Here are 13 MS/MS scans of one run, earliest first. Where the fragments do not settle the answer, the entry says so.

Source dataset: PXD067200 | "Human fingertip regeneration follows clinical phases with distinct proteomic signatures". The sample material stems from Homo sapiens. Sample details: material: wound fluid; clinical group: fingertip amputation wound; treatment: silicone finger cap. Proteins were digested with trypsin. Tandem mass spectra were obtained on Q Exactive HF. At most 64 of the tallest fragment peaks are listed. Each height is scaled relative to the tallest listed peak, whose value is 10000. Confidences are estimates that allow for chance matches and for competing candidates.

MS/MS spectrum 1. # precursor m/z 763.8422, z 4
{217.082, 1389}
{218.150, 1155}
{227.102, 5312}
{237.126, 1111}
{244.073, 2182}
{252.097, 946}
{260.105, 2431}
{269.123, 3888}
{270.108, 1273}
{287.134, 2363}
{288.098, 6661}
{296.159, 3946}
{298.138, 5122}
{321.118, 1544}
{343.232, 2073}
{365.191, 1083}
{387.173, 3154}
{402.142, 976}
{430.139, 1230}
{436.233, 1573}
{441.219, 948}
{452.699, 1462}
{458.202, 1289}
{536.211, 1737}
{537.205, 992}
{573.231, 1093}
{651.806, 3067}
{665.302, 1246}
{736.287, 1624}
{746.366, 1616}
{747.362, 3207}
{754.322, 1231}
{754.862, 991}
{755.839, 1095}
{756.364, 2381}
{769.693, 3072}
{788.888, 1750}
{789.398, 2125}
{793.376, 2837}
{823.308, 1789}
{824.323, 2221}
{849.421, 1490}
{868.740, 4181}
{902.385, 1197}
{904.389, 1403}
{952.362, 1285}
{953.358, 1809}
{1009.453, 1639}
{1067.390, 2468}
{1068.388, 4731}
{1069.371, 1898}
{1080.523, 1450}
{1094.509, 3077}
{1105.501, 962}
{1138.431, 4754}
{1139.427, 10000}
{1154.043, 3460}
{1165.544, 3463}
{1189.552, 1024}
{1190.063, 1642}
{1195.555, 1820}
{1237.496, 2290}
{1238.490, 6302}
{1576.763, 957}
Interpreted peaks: [(441.219, "y3 +HER"), (665.302, "y5 +SH"), (849.421, "y7 +AL"), (1009.453, "y8 +C(cam)"), (1195.555, "y9 +W"), (1190.063, "y19++"), (287.134, "y2-NH3"), (270.108, "b3-H2O"), (430.139, "b4-H2O"), (824.323, "b8-H2O")]
Peptide: EGTC(cam)PEAPTDEC(cam)K(cm)PVKWC(cam)ALSHHER
Probability: 20%
Not ruled out: EGTC(cam)PEAPTDEC(cam)KPVK(cm)WC(cam)ALSHHER [15%]; other [65%]

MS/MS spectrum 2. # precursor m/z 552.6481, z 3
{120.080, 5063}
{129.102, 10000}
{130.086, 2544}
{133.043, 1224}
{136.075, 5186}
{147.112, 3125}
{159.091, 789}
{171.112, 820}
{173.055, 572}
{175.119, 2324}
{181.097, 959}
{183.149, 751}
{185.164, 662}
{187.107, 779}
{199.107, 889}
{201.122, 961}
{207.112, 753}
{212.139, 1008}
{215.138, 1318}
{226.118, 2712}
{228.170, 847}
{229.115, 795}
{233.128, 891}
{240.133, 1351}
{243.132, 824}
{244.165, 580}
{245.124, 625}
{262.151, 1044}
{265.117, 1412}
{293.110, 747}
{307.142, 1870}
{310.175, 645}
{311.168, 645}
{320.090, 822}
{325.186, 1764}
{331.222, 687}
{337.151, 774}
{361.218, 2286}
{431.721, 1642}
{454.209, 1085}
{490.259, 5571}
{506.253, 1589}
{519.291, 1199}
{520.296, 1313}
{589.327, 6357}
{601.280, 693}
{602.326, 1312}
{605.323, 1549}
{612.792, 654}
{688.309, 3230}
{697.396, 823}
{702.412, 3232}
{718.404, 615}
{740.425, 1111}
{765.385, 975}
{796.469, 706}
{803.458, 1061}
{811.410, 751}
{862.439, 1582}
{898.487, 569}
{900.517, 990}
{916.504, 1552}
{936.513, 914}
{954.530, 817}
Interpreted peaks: [(175.119, "y1 +R"), (262.151, "y2 +S"), (361.218, "y3 +V"), (490.259, "y4 +E"), (589.327, "y5 +V"), (702.412, "y6 +L"), (803.458, "y7 +T"), (916.504, "y8 +P(ox)"), (602.326, "y11++ +VST"), (228.170, "b2 +KV"), (740.425, "b7"), (954.530, "b9 +P(ox)T"), (245.124, "y2-NH3"), (898.487, "y8-H2O"), (936.513, "b9-H2O"), (325.186, "internal VPQ")]
Peptide: KVPQVSTP(ox)TLVEVSR
Probability: 75%
Not ruled out: other [25%]

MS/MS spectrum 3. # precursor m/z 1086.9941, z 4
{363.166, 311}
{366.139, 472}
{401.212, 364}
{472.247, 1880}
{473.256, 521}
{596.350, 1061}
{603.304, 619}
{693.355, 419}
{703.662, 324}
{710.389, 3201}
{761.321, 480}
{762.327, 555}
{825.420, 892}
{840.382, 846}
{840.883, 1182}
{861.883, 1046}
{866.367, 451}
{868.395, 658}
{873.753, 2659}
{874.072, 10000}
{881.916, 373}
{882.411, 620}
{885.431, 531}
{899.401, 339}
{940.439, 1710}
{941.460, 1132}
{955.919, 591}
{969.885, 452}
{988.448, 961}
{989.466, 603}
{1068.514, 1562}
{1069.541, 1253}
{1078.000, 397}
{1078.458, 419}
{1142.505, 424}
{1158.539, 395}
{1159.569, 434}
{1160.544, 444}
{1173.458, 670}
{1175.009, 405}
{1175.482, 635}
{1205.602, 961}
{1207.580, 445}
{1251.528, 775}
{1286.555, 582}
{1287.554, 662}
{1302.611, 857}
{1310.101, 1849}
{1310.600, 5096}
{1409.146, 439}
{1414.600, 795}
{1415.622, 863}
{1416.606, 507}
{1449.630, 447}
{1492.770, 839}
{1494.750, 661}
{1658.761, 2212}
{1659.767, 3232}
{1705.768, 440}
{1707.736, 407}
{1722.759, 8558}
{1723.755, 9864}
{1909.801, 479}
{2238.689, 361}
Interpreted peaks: none made
Peptide: unassigned

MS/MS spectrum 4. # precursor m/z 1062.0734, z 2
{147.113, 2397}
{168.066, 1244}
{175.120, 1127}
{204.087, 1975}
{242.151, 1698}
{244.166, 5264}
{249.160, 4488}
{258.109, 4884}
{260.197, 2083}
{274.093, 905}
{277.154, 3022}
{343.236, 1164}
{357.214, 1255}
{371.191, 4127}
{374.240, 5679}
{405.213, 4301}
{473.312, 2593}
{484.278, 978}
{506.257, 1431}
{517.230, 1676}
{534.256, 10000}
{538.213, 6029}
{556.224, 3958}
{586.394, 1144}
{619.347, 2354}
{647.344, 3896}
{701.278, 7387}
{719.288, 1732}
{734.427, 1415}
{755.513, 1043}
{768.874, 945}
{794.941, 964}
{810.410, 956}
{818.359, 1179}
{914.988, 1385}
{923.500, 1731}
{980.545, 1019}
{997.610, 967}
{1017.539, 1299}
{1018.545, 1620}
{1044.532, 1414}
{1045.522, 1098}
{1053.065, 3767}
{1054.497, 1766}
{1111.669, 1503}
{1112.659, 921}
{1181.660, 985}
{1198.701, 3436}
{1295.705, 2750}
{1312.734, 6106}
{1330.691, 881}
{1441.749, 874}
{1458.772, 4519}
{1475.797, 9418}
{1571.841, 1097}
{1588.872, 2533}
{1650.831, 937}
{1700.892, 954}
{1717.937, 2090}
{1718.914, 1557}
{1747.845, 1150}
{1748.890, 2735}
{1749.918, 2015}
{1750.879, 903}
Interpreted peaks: [(147.113, "y1 +K"), (260.197, "y2 +L"), (374.240, "y3 +N"), (473.312, "y4 +V"), (586.394, "y5 +I"), (980.545, "y16++"), (277.154, "b2 +YL"), (405.213, "b3 +Q"), (534.256, "b4 +E"), (647.344, "b5 +I"), (810.410, "b6 +Y"), (1650.831, "b13"), (1749.918, "b14 +V"), (357.214, "y3-NH3"), (517.230, "b4-NH3"), (249.160, "a2"), (619.347, "a5"), (1053.065, "p-H2O++"), (371.191, "internal LQE"), (484.278, "internal LQEI")]
Peptide: YLQEIYNSNNQK(me3)IVNLK
Probability: 80%
Not ruled out: other [20%]

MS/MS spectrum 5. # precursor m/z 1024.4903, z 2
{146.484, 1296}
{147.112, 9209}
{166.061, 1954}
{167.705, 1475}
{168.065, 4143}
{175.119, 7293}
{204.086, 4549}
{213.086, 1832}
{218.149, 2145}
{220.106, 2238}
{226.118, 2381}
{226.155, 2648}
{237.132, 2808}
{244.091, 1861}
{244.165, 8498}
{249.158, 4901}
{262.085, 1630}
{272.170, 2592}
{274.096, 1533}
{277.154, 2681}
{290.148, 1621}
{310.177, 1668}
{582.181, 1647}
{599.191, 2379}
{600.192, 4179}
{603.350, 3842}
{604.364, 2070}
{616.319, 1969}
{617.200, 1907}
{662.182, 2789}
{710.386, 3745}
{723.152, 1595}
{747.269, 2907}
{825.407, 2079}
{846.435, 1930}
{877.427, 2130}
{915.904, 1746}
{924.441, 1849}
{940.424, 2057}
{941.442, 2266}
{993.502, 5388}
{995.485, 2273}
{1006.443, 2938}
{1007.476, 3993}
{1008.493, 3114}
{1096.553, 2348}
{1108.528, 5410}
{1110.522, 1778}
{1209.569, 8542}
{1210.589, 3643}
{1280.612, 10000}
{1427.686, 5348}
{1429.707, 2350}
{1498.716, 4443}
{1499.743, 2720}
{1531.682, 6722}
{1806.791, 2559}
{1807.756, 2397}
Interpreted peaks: [(147.112, "y1 +K"), (603.350, "y6"), (846.435, "y8 +QD"), (993.502, "y9 +F"), (1108.528, "y10 +D"), (1209.569, "y11 +T"), (1280.612, "y12 +A"), (1427.686, "y13 +F"), (1498.716, "y14 +A"), (277.154, "b2 +LY"), (940.424, "b9"), (249.158, "a2"), (290.148, "internal AFA")]
Peptide: LYGSEAFATDFQDS(fo)AAAKK
Probability: 50%
Not ruled out: LYGSEAFATDFQDSAAAK(fo)K [35%]; other [15%]

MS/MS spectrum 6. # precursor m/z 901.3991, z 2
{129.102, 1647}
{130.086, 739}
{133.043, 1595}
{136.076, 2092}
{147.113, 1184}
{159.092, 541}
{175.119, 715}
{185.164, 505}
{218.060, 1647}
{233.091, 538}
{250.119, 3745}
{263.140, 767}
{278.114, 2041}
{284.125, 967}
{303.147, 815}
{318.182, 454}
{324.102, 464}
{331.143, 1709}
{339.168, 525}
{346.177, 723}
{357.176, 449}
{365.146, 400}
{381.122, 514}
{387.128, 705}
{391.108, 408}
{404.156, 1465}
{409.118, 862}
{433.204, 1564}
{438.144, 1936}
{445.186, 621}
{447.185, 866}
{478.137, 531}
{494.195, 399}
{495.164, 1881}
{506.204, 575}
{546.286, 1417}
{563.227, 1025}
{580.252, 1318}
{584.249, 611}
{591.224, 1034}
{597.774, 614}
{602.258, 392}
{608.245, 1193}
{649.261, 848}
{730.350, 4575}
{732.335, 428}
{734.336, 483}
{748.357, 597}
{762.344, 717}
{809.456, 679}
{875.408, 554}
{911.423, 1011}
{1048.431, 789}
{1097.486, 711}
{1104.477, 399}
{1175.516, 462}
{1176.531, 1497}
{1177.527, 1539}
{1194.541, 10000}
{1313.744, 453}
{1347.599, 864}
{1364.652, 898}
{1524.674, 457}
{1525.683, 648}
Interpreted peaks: [(147.113, "y1 +K"), (433.204, "y4 +GND"), (546.286, "y5 +L"), (748.357, "y6 +W(ox)"), (911.423, "y7 +Y"), (1097.486, "y9 +GE"), (1194.541, "y10 +P"), (597.774, "y10++"), (1364.652, "y12 +GL"), (1524.674, "y13 +C(cam)"), (278.114, "b2 +NY"), (438.144, "b3 +C(cam)"), (495.164, "b4 +G"), (608.245, "b5 +L"), (129.102, "y1-H2O"), (130.086, "y1-NH3"), (730.350, "y6-H2O"), (1176.531, "y10-H2O"), (478.137, "b4-NH3"), (591.224, "b5-NH3"), (250.119, "a2"), (580.252, "a5"), (218.060, "internal C(cam)G"), (284.125, "internal PGE"), (324.102, "internal YC(cam)"), (331.143, "internal C(cam)GL"), (381.122, "internal YC(cam)G"), (447.185, "internal PGEY"), (649.261, "internal PGEYW(ox)"), (762.344, "internal PGEYW(ox)L"), (133.043, "imm. C(cam)"), (136.076, "imm. Y"), (159.092, "imm. W"), (1177.527, "y10-H2O isotope"), (1525.683, "y13 isotope")]
Peptide: NYC(cam)GLPGEYW(ox)LGNDK
Probability: 90%
Explained intensity: 75%; Bond coverage: 10 of 14; Order not shown by the fragments: N1-Y2, G7-E8, G12-D14

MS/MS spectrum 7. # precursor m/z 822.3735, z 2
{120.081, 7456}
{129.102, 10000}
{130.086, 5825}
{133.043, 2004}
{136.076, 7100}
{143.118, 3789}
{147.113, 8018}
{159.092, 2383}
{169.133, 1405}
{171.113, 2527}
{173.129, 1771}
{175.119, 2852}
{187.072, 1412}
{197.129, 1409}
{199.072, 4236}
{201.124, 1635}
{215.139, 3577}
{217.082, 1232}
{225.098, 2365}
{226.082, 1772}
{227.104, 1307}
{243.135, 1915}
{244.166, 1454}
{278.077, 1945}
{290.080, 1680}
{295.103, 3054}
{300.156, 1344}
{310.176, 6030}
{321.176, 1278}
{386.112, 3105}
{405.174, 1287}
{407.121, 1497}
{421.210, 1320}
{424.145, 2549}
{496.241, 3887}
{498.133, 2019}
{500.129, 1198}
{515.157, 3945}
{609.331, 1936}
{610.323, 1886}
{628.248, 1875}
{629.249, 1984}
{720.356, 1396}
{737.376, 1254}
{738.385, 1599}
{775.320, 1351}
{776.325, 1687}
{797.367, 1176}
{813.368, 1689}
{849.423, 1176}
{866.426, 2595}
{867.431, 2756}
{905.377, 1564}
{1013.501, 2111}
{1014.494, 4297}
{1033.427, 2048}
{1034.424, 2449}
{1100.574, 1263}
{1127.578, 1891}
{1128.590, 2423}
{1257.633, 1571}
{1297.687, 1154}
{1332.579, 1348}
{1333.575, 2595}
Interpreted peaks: none made
Peptide: unidentified

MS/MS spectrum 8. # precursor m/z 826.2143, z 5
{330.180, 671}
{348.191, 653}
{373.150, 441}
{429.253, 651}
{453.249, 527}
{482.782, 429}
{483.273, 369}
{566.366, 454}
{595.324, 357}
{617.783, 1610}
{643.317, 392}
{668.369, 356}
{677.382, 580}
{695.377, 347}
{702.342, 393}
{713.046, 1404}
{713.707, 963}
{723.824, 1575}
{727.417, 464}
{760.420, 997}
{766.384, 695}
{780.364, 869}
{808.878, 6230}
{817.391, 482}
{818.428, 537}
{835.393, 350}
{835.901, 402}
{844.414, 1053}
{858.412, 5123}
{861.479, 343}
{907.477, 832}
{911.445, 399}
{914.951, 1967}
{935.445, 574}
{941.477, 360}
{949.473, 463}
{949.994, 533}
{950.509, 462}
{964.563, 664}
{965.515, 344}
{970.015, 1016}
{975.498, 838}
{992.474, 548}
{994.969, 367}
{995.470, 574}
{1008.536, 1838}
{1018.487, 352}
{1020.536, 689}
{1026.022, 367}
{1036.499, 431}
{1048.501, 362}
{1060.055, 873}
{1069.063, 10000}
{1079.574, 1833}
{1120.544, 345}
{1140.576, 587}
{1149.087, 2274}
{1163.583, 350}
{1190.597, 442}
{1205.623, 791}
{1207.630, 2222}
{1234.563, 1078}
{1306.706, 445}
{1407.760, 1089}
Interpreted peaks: [(861.479, "y14++"), (970.015, "y16++ +GC(cam)"), (1020.536, "y17++ +T"), (1069.063, "y18++ +P"), (713.046, "y18+++"), (1149.087, "y19++ +C(cam)"), (766.384, "y19+++"), (1205.623, "y20++ +L"), (668.369, "y11-NH3++"), (1060.055, "y18-H2O++"), (1140.576, "y19-NH3++")]
Peptide: K(carb)APDAGGC(cam)LHADPDLGVLC(cam)PTGC(cam)QLQEALLQQERPIR
Probability: 35%
Not ruled out: other [65%]

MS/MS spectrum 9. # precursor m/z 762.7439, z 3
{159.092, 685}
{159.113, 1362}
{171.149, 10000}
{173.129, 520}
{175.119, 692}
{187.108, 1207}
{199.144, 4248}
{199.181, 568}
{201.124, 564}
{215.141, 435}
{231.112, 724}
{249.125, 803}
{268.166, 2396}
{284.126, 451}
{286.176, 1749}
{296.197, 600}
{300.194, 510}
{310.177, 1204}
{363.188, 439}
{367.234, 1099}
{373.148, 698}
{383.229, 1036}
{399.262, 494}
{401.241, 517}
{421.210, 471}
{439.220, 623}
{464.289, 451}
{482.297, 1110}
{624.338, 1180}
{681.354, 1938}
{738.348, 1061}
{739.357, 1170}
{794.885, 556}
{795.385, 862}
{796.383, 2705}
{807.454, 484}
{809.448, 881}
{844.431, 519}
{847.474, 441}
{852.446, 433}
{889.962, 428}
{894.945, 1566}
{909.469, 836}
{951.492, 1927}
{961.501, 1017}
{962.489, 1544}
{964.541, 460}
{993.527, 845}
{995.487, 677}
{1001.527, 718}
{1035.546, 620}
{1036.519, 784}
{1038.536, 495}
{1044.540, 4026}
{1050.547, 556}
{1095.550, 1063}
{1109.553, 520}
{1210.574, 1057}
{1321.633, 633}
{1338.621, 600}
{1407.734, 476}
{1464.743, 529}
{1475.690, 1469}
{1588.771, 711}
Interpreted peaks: [(310.177, "y2 +YK"), (439.220, "y3 +E"), (796.383, "y6 +NGK(cm)"), (909.469, "y7 +L"), (1095.550, "y8 +W"), (1210.574, "y9 +D"), (1338.621, "y10 +Q"), (1475.690, "y11 +H"), (738.348, "y11++"), (1588.771, "y12 +L"), (794.885, "y12++"), (844.431, "y13++ +V"), (894.945, "y14++ +T"), (951.492, "y15++ +L"), (1044.540, "y17++ +SV"), (199.144, "b2 +VV"), (286.176, "b3 +S"), (421.210, "y3-H2O"), (1035.546, "y17-H2O++"), (268.166, "b3-H2O"), (367.234, "b4-H2O"), (171.149, "a2"), (159.113, "internal VS-CO"), (173.129, "internal TV-CO"), (187.108, "internal VS"), (201.124, "internal TV"), (215.141, "internal LT"), (300.194, "internal SVL"), (399.262, "internal VSVL"), (401.241, "internal SVLT"), (159.092, "imm. W"), (795.385, "y12++ isotope")]
Peptide: VVSVLTVLHQDWLNGK(cm)EYK
Probability: 55%
Not ruled out: other [45%]

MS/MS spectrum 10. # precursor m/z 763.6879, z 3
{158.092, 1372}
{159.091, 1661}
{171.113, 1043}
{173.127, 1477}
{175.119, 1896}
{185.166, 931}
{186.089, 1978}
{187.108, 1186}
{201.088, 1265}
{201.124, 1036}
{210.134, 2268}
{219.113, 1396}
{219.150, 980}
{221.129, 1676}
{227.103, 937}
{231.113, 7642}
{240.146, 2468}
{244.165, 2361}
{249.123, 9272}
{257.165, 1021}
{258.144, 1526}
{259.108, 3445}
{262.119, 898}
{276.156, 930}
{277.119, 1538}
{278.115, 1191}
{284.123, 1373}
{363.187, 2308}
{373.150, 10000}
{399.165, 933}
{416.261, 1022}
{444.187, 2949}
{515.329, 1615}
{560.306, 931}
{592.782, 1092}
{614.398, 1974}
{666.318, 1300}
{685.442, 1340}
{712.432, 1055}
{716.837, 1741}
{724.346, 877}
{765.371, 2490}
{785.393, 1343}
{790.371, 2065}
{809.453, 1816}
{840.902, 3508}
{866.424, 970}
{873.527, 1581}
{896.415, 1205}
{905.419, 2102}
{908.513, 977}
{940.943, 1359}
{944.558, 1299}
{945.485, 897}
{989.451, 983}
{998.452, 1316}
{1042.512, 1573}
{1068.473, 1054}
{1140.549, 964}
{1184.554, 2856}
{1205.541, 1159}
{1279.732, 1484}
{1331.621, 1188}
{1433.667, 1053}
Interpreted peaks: none made
Peptide: no peptide assigned

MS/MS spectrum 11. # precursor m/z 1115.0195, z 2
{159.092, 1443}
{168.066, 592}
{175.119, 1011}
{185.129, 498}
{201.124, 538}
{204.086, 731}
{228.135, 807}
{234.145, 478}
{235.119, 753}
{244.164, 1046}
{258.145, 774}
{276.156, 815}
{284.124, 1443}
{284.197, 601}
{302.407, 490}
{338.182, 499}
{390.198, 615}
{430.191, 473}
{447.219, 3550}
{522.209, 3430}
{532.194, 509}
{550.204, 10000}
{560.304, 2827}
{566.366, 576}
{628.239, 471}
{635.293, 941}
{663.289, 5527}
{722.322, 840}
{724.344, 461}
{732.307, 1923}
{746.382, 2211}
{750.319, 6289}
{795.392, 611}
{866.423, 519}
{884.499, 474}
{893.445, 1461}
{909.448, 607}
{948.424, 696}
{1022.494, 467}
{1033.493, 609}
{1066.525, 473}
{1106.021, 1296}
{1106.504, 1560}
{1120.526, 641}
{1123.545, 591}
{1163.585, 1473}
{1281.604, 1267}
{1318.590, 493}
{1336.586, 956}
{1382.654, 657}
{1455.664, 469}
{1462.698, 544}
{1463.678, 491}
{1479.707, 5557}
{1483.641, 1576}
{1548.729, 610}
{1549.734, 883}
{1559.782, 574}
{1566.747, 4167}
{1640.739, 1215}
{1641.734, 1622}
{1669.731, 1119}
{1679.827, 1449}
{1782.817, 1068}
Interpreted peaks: [(276.156, "y2 +EK"), (390.198, "y3 +N"), (447.219, "y4 +G"), (560.304, "y5 +L"), (746.382, "y6 +W"), (893.445, "y7 +F"), (1022.494, "y8 +E"), (1123.545, "y9 +T"), (1281.604, "y11 +GT"), (1382.654, "y12 +T"), (1479.707, "y13 +P"), (1566.747, "y14 +S"), (1679.827, "y15 +L"), (550.204, "b5"), (663.289, "b6 +L"), (750.319, "b7 +S"), (948.424, "b9 +PT"), (1106.504, "b11 +GT"), (1336.586, "b13 +TE"), (1483.641, "b14 +F"), (1669.731, "b15 +W"), (1782.817, "b16 +L"), (258.145, "y2-H2O"), (430.191, "y4-NH3"), (1462.698, "y13-NH3"), (1548.729, "y14-H2O"), (1549.734, "y14-NH3"), (532.194, "b5-H2O"), (732.307, "b7-H2O"), (1318.590, "b13-H2O"), (522.209, "a5"), (635.293, "a6"), (722.322, "a7"), (1641.734, "a15"), (1106.021, "p-H2O++"), (201.124, "internal LS"), (338.182, "internal HLS"), (159.092, "imm. W")]
Peptide: EGFGHLSPTGTTEFWLGNEK with a sodium ion in place of a proton (+21.982 Da) (unlocalised)
Probability: 90%

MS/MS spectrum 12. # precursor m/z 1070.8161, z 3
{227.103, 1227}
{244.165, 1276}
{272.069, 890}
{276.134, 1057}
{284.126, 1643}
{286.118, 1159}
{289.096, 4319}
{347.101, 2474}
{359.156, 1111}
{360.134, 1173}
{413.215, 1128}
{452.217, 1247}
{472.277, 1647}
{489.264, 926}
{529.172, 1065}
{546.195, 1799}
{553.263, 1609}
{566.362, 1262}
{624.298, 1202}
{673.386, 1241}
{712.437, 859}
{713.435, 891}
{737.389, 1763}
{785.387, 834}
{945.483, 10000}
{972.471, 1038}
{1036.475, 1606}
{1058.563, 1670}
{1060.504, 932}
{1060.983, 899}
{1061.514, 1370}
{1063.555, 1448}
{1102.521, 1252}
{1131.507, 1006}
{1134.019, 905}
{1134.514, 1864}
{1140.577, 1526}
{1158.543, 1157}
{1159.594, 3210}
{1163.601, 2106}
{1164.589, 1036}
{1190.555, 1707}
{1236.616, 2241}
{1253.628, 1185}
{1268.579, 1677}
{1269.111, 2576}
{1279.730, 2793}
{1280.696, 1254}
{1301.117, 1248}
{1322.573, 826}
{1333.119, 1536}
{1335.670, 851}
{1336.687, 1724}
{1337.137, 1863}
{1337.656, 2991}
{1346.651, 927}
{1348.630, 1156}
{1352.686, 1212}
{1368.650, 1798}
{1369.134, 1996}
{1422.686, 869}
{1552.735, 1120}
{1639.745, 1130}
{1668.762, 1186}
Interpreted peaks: [(452.217, "y4"), (553.263, "y5 +T"), (624.298, "y6 +A"), (737.389, "y7 +L"), (1134.019, "y18++"), (1190.555, "y19++ +L"), (1333.119, "y22++ +EGV"), (1368.650, "y23++ +A"), (347.101, "b3 +GEC(cam)"), (546.195, "b5 +QA"), (489.264, "y5-CH4SO"), (673.386, "y7-CH4SO"), (1036.475, "y9-H2O"), (1301.117, "y22-CH4SO++"), (529.172, "b5-NH3"), (1134.514, "y18++ isotope")]
Peptide: GEC(cam)QAEGVLFFQGDREWFW(ox)DLATGTM(ox)K
Probability: 20%
Not ruled out: GEC(cam)QAEGVLFFQGDREW(ox)FWDLATGTM(ox)K [15%]; other [65%]

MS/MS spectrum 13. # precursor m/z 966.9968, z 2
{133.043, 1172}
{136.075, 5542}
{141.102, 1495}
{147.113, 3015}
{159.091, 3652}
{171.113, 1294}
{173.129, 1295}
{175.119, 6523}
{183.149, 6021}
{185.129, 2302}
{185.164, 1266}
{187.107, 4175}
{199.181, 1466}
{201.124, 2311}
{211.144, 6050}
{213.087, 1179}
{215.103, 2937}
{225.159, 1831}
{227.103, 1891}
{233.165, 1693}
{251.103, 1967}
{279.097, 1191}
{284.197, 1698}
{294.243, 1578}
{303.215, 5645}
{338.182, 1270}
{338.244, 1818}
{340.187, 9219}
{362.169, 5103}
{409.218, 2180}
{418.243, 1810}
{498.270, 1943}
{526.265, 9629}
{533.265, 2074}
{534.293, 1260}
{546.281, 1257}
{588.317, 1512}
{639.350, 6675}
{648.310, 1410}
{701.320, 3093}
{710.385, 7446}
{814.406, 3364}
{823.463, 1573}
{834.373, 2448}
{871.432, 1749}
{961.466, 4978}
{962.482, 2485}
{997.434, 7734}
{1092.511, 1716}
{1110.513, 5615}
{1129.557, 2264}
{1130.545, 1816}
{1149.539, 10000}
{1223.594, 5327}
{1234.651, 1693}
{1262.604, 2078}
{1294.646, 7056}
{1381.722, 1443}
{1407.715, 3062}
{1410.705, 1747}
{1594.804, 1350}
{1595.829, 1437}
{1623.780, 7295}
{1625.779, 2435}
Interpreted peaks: [(175.119, "y1 +R"), (303.215, "y2 +K"), (418.243, "y3 +D"), (533.265, "y4 +D"), (834.373, "y6 +WD"), (997.434, "y7 +Y"), (1110.513, "y8 +I"), (1223.594, "y9 +L"), (1294.646, "y10 +A"), (1407.715, "y11 +L"), (211.144, "b2 +(+26)-AL"), (340.187, "b3 +E"), (526.265, "b4 +W"), (639.350, "b5 +L"), (710.385, "b6 +A"), (823.463, "b7 +L"), (1092.511, "y8-H2O"), (871.432, "b14-NH3++"), (183.149, "a2"), (498.270, "a4"), (185.129, "internal LA"), (136.075, "imm. Y"), (159.091, "imm. W")]
Peptide: (+26)-ALEWLALIYWDDDKR
Probability: 90%
Explained intensity: 53%; Bond coverage: 12 of 14; Order not shown by the fragments: A1-L2, W10-D11